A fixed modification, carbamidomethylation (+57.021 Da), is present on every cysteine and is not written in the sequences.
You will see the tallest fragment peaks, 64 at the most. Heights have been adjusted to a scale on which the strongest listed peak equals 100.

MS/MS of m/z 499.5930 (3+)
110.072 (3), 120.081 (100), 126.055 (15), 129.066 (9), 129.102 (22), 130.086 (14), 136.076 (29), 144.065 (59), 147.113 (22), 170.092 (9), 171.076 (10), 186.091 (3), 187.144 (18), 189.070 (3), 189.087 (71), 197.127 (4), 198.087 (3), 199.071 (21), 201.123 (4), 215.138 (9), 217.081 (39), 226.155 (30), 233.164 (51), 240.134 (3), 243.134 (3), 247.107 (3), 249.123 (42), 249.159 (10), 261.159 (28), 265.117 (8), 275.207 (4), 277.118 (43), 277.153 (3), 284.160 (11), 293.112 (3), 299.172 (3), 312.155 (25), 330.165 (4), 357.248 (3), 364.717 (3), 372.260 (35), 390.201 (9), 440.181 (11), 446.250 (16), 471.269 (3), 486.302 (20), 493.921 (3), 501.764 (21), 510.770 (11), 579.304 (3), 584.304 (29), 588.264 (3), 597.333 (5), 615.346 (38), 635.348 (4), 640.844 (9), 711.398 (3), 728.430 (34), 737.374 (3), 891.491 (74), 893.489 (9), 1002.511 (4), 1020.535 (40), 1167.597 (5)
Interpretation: DTLFEYLENPKK (confidence 99%)
PTMs: none
Chemical formula: C69H105N15O22
Calculated monoisotopic mass: 1495.7559 Da
Share of listed intensity explained: 85%
Cleavages seen: 10 of 11
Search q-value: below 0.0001
From protein: Cytochrome c domain-containing protein (NEZAVI_LOCUS15284, A0A9P0MUH0)
Species: Nezara viridula
Precursor neutral mass: 1495.757 Da
Order not shown by the fragments: D1-T2
Fragment ions: 120.081 = immonium F, 129.102 = y1-H2O, 130.086 = y1-NH3, 136.076 = immonium Y, 147.113 = y1, 187.144 = int(TL-CO), 189.087 = a2, 197.127 = int(TL-H2O), 199.071 = b2-H2O, 215.138 = int(TL), 217.081 = b2, 226.155 = int(PK), 233.164 = int(LF-CO), 243.134 = int(LE), 249.123 = int(FE-CO), 249.159 = int(YL-CO), 261.159 = int(LF), 265.117 = int(EY-CO), 275.207 = y2, 277.118 = int(FE), 277.153 = int(YL), 293.112 = int(EY), 299.172 = y5-H2O^2, 312.155 = b3-H2O, 330.165 = b3, 364.717 = y6^2, 372.260 = y3, 390.201 = int(LFE), 440.181 = int(FEY), 446.250 = y7^2, 486.302 = y4, 493.921 = precursor-NH3^3, 501.764 = y8-H2O^2, 510.770 = y8^2, 584.304 = y9^2, 588.264 = b5-H2O, 597.333 = y5-H2O, 615.346 = y5, 640.844 = y10^2, 711.398 = y6-NH3, 728.430 = y6, 891.491 = y7, 1020.535 = y8, 1167.597 = y9

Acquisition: The sample was taken from Nezara viridula. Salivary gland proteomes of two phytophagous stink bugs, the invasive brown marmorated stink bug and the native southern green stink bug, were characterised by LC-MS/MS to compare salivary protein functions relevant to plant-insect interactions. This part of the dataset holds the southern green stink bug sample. The sample: material: salivary glands; sex and stage: mature female; extract: soluble protein extract, trypsin digest. Protein digestion was performed with trypsin. For these measurements the instrument was Q Exactive Plus.